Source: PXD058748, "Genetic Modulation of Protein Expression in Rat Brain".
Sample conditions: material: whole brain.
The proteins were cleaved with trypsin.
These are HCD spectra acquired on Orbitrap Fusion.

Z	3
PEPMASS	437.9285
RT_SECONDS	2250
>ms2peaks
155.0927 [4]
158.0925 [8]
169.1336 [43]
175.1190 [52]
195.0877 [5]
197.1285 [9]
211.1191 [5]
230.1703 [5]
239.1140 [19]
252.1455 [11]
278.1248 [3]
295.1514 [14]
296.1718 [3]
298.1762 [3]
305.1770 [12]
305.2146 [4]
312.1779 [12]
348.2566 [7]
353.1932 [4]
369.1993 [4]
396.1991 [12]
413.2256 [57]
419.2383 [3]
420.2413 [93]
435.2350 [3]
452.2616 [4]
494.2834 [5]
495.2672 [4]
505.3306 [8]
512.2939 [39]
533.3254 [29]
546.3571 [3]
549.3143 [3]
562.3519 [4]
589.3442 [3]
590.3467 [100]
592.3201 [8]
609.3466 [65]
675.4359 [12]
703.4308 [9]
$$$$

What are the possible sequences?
{"[+304.2071]-DIGLPVTHR": "99%"}

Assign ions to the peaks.
158.0925 → y1-NH3
169.1336 → internal-PV-CO
175.1190 → y1
197.1285 → internal-PV
211.1191 → internal-TH-CO
239.1140 → internal-TH
295.1514 → y2-NH3
296.1718 → y5-H2O^2
298.1762 → internal-PVT
305.1770 → y5^2
305.2146 → intact tag
312.1779 → y2
396.1991 → y3-NH3
413.2256 → y3
420.2413 → b1
435.2350 → internal-PVTH
494.2834 → y4-H2O
495.2672 → y4-NH3
505.3306 → a2
512.2939 → y4
533.3254 → b2
562.3519 → a3
590.3467 → b3
592.3201 → y5-NH3
609.3466 → y5
675.4359 → a4
703.4308 → b4

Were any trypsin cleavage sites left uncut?
No missed cleavages.

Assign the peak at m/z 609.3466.
mz=609.3466; ion=y5; description=the last 5 residues (PVTHR), charge 1+